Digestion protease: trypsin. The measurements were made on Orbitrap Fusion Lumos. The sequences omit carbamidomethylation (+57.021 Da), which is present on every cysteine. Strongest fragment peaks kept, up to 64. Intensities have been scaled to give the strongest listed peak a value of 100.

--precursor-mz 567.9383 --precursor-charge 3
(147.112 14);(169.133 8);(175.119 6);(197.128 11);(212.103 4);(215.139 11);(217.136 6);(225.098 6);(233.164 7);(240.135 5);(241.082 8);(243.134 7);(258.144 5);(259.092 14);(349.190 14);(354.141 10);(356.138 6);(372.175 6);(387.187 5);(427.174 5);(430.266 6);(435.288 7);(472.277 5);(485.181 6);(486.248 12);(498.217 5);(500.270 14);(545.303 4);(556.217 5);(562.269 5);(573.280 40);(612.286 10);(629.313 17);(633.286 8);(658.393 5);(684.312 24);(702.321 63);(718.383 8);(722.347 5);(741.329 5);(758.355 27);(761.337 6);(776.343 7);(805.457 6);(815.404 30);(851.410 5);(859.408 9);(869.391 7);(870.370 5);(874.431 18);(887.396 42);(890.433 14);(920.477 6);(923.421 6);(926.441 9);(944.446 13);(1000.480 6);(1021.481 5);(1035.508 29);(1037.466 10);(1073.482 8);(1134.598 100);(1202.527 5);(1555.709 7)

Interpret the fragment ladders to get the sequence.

In neutral form, the 3+ precursor at m/z 567.9383 has a mass of 1700.793 Da.

y series, read from the C-terminus, starting from water plus a proton (19.018):
y1 147.112: +128.094 = K
y3 349.190: +202.078 = a gap that fits A + M, or D + S, or T + T (order open)
y4 486.248: +137.058 = H
y5 573.280: +87.032 = S
y6 702.321: +129.041 = E
y7 815.404: +113.083 = L/I
y8 944.446: +129.042 = E
y9 1073.482: +129.036 = E
y10 1202.527: +129.045 = E
Going from the last y ion to the whole peptide (MH+): 499.27 = a gap that this step does not resolve

b ladder (N-terminus first), start = proton (1.007):
b2 258.144: +257.137 = a gap that fits E + K, or R + T (order open)
b3 387.187: +129.043 = E
b4 500.270: +113.083 = L/I
b5 629.313: +129.043 = E
b6 758.355: +129.042 = E
b7 887.396: +129.041 = E
b8 1000.480: +113.084 = L/I

The steps fix [gap 257.137]ELEEELESH[gap 202.078]K, where a mass stands for residues that they leave open. L stands for leucine or isoleucine, which have the same mass.

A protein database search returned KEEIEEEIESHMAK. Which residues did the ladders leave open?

KE weighs 257.138, for the gap of 257.137.
MA weighs 202.078, for the gap of 202.078.
Calculated mass 1700.793 Da; observed 1700.793 Da.

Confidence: 99%
Explained peaks: 147.112 = y1 | 349.190 = y3 | 486.248 = y4 | 573.280 = y5 | 702.321 = y6 | 815.404 = y7 | 944.446 = y8 | 1073.482 = y9 | 1202.527 = y10 | 258.144 = b2 | 387.187 = b3 | 500.270 = b4 | 629.313 = b5 | 758.355 = b6 | 887.396 = b7 | 1000.480 = b8 | 684.312 = y6-H2O | 926.441 = y8-H2O | 240.135 = b2-H2O | 612.286 = b5-NH3 | 741.329 = b6-NH3 | 869.391 = b7-H2O | 870.370 = b7-NH3 | 472.277 = a4 | 215.139 = int EI-CO | 225.098 = int SH | 241.082 = int EE-H2O | 243.134 = int EI | 259.092 = int EE | 354.141 = int ESH | 356.138 = int SHM | 372.175 = int EEI | 427.174 = int SHMA | 485.181 = int ESHM